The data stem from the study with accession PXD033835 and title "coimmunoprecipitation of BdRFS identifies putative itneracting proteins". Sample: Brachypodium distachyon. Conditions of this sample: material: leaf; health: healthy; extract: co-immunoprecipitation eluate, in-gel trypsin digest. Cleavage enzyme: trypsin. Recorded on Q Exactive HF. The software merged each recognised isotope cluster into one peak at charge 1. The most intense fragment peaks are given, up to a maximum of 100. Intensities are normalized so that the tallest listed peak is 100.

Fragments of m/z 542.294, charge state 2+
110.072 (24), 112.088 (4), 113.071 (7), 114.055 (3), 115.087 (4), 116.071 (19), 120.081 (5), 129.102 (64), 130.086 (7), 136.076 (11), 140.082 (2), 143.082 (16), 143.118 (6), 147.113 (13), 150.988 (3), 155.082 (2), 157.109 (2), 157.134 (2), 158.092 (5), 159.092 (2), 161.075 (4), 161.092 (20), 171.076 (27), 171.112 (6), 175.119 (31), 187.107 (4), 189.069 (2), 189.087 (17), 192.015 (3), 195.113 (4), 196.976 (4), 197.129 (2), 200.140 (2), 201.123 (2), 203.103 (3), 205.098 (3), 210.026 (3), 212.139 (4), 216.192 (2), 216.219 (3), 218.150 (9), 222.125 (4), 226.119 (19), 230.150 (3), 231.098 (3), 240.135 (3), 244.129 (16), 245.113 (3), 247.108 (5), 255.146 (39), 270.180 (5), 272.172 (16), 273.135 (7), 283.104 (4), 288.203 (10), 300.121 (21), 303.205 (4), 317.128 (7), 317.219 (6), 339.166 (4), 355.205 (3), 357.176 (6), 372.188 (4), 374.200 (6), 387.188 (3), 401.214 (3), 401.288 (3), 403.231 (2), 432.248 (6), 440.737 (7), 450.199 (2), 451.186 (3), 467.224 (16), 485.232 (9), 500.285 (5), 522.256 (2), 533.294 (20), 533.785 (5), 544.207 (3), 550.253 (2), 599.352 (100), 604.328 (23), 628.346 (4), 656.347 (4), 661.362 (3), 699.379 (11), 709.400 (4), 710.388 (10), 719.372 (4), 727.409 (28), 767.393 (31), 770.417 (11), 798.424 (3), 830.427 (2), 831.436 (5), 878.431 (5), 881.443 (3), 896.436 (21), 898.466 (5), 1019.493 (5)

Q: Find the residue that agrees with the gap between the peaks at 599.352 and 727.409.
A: The gap equals 128.057 and corresponds to glutamine (Q), which has a residue mass of 128.059.

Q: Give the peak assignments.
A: y1 (175.119); y3 (403.231); y5 (599.352); y6 (727.409); b1 (114.055); b3 (357.176); b4 (485.232); y1-H2O (157.109); y1-NH3 (158.092); y6-H2O (709.400); y6-NH3 (710.388); y6-H2O++ (355.205); b3-H2O (339.166); b4-H2O (467.224); precursor-H2O++ (533.294); precursor-NH3++ (533.785); internal DKQ (372.188); immonium R-NH3 (112.088)

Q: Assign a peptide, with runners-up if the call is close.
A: (ac)-ADKQPVVER (fairly high, 85%); ADK(ac)QPVVER (very low, 10%)

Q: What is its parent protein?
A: RanBD1 domain-containing protein (LOC100841939, I1HKE4), residues 2 to 10.

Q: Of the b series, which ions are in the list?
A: b1, b3 and b4.

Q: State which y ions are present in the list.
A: y1, y3, y5 and y6.

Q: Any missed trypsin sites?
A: Cleavage was missed after K3, for a total of 1.